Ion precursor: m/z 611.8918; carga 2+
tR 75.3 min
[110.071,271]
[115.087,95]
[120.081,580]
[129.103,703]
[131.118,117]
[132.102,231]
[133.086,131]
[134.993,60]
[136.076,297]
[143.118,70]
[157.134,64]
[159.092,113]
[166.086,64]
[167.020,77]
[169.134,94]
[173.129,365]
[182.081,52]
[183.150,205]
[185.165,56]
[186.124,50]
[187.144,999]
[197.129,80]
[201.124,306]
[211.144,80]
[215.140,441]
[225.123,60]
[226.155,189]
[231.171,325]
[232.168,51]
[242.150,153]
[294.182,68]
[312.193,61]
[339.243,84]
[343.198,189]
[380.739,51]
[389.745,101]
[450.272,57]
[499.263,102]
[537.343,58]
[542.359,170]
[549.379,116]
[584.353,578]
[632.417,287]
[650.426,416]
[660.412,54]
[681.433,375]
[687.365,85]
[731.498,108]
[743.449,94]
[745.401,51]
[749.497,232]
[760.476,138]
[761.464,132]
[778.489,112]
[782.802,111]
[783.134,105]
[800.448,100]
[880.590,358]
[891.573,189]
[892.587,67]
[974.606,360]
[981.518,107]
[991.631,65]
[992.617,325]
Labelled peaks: 132.10 is y1; 231.17 is y2; 542.36 is y5; 880.59 is y8; 215.14 is b2; 343.20 is b3; 681.43 is b6; 778.49 is b7; 389.75 is b7 2+; 891.57 is b8; 992.62 is b9; 991.63 is y9-NH3; 197.13 is b2-H2O; 760.48 is b7-H2O; 761.46 is b7-NH3; 380.74 is b7-H2O 2+; 974.61 is b9-H2O; 537.34 is b10-H2O 2+; 187.14 is a2; 294.18 is internal PIT-H2O; 312.19 is internal PIT; 339.24 is internal PKL; 549.38 is internal PKLPI; 650.43 is internal PKLPIT
Suggested sequence: TLQPKLPITVL (99%)
Share of listed intensity explained: 46% | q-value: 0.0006 | From protein: Bifunctional purine biosynthesis protein ATIC (ATIC, P31939) | Position in protein: 221-231 | Species: Homo sapiens | Precursor neutral mass: 1221.769 Da | Residues whose order the peaks leave open: T1-L2, P4-L6

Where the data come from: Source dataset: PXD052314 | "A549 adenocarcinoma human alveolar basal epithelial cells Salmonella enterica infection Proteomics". The study covers Escherichia coli and Homo sapiens. Sample details: strain: A549; material: cells. These peptides were analyzed without prior protease digestion. The instrument was Orbitrap Exploris 480, and the fragmentation method was HCD.